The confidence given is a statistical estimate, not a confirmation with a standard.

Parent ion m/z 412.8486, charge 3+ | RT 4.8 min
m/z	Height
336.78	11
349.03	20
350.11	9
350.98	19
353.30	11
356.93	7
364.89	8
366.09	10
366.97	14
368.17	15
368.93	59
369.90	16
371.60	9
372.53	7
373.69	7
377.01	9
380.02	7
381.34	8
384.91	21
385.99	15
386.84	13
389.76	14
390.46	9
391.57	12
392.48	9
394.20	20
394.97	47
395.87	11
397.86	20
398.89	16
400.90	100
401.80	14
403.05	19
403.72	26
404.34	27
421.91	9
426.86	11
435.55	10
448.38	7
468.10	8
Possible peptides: unidentified
Measured neutral mass: 1235.524 Da

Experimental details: The sample under study is from Homo sapiens. enzyme=trypsin. Instrument = LTQ Orbitrap Velos; fragmentation = CID. The fragment scans are low resolution (about ±0.5 m/z).